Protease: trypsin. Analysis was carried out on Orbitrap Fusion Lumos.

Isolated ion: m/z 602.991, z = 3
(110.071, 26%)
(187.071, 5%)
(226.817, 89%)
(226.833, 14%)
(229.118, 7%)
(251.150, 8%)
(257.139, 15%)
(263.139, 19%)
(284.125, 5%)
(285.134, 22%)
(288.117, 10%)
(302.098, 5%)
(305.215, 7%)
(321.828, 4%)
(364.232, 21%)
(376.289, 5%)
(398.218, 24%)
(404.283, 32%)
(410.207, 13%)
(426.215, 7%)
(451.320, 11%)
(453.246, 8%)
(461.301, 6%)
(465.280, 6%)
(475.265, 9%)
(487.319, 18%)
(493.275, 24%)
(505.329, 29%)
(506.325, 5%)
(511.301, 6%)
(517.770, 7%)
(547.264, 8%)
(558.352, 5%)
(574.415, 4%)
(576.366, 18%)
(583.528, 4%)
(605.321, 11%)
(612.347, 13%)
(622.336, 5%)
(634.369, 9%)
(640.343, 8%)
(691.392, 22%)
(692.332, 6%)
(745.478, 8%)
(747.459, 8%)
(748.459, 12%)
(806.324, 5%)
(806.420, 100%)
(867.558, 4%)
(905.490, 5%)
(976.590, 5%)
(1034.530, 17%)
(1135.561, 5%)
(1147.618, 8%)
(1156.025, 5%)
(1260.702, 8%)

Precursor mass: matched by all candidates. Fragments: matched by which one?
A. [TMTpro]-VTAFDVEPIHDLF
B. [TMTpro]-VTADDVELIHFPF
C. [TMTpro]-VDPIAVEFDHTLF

B. Number of matched b and y ions: 3 for A, 12 for B and 1 for C.

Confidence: very high
Peak identities:
- b5, 806.42
- b1, 404.28
- b2, 505.33
- H immonium, 110.07
- internal-IHF, 398.22
- internal-ELIH, 493.28
- internal-HF, 285.13
- b4, 691.39
- internal-LIH, 364.23
- y2, 263.14
- b2-H2O, 487.32
- b3, 576.37
- b7, 1034.53
- internal-HF-CO, 257.14
- y3, 410.21
- internal-TAD, 288.12
- internal-IH, 251.15
- b8, 1147.62
- y4, 547.26
- b9, 1260.70
- internal-VE, 229.12
- whole tag, 305.22
- internal-LIHF, 511.30
- b3-H2O, 558.35
- internal-ADD, 302.10
- b6, 905.49
- internal-AD, 187.07
- a1, 376.29